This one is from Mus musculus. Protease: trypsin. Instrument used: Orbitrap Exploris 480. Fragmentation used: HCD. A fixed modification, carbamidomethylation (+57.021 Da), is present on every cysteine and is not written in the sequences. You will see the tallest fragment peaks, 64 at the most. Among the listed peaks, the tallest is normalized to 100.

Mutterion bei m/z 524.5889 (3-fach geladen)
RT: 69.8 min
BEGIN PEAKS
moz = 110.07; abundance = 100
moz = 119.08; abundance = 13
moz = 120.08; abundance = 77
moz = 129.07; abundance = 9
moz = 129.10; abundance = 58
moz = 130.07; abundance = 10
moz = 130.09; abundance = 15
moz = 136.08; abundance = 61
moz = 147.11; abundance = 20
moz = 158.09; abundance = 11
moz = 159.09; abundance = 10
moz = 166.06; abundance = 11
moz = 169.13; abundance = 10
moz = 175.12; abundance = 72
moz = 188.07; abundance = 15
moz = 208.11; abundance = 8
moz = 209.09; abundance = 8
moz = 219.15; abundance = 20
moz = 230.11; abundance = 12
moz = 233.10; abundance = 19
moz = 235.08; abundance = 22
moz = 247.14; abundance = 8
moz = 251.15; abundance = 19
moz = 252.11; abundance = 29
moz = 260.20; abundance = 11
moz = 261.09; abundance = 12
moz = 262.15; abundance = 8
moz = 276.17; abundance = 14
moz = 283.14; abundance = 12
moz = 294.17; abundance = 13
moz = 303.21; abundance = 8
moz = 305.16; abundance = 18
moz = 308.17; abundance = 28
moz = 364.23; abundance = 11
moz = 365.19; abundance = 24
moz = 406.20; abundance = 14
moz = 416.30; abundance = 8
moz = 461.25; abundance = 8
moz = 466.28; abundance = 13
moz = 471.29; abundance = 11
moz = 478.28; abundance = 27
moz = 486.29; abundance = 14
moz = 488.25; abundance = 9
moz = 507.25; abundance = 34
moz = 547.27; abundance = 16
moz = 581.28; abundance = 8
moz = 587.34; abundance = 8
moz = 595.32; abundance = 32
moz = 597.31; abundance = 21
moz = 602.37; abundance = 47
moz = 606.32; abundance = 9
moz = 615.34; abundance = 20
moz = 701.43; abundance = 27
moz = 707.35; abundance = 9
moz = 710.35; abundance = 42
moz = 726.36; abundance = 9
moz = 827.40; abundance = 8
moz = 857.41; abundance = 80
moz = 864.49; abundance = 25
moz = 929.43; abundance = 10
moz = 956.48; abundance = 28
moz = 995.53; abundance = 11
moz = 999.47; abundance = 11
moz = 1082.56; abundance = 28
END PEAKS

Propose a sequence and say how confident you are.
METQSMYVGELKR
Posterior probability: 99%

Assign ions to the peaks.
175.12 y1; 303.21 y2; 416.30 y3; 602.37 y5; 701.43 y6; 864.49 y7; 995.53 y8; 1082.56 y9; 261.09 b2; 158.09 y1-NH3; 233.10 a2; 136.08 imm. Y
Likely also present: NHLLHVFDEYKR (3+, m/z 524.27): 252.11 b2; 365.19 b3; 466.28 y3; 478.28 b4; 595.32 y4; 615.34 b5; 710.35 y5; 857.41 y6; 956.48 y7